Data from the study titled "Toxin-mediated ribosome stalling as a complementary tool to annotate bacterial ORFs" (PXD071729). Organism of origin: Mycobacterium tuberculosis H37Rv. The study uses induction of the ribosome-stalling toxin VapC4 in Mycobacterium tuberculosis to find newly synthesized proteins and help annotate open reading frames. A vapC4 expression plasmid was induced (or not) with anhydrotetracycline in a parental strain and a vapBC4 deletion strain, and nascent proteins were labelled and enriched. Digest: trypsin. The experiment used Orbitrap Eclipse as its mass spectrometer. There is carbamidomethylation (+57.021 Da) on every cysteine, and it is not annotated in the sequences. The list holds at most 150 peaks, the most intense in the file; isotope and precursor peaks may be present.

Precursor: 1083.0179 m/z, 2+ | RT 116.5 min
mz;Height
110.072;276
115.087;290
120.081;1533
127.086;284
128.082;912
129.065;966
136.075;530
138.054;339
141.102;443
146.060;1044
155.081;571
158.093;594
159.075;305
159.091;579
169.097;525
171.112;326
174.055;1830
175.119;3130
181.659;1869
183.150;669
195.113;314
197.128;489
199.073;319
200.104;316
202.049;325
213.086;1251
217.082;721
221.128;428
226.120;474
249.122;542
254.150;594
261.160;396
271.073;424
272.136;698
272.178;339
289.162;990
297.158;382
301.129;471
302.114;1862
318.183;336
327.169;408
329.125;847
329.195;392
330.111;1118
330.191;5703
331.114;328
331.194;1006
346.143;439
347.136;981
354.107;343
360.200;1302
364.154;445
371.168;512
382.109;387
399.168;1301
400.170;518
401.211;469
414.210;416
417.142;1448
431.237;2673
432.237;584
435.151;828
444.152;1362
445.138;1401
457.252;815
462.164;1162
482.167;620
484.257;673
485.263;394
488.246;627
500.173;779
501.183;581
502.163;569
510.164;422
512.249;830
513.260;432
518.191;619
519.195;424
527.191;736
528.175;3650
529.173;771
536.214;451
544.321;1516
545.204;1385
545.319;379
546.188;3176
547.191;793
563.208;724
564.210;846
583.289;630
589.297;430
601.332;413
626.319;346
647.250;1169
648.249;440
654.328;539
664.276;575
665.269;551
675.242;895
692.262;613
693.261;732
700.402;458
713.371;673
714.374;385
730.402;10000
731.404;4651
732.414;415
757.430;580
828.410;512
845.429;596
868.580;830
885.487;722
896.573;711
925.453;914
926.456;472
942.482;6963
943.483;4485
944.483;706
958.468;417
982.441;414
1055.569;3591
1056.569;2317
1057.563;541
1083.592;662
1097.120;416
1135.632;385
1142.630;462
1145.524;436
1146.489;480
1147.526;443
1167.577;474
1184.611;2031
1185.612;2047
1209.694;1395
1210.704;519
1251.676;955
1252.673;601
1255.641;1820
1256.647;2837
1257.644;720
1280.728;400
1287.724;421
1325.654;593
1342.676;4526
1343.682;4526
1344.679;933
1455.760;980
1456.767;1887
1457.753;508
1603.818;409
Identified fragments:
y6 730.402
y8 942.482
y6 isotope 731.404
y12 1342.676
y12 isotope 1343.682
y8 isotope 943.483
y9 1055.569
b4-NH3 546.188
y1 175.119
y4 431.237
y9 isotope 1056.569
y10 isotope 1185.612
y10 1184.611
internal DW 302.114
y11 1255.641
immonium F 120.081
y5 544.321
internal W[+31.9898]DT-H2O 417.142
b3-NH3 445.138
b4-H2O 545.204
b3-H2O 444.152
y3 360.200
internal PDW 399.168
internal PD 213.086
b3 462.164
b2-NH3 330.111
y2 289.162
b2 347.136
y13 1455.760
y12 2nd isotope 1344.679
y8-NH3 925.453
b2-H2O 329.125
internal LPDW 512.249
internal W[+31.9898]DT 435.151
b4-NH3 isotope 547.191
b4 563.208
internal DT 217.082
y8 2nd isotope 944.483
y2-NH3 272.136
y6-NH3 713.371
internal PDWLA 583.289
b5-H2O 692.262
y7 845.429
y1-NH3 158.093
y12-NH3 1325.654
y4 isotope 432.237
immonium W 159.091
internal TF 249.122
internal PDWLAA 654.328
internal PDW isotope 400.170
y10-NH3 1167.577
y8-NH3 isotope 926.456
internal DTF 364.154
internal DTF-H2O 346.143
internal TF-CO 221.128
y4-NH3 414.210
y6 2nd isotope 732.414
internal FL 261.160
y6-NH3 isotope 714.374
b2-NH3 isotope 331.114
internal DT-H2O 199.073
internal SA 159.075
Candidate sequences:
  QW[+31.9898]DTFLSAELPDWLAANR, 90%
Mods: dioxidation on W2
Mass error: -0.6 ppm
Bond coverage: 16 of 17
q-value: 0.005
Precursor neutral mass: 2164.021 Da
Order not fixed by the main ion series: Q1-W2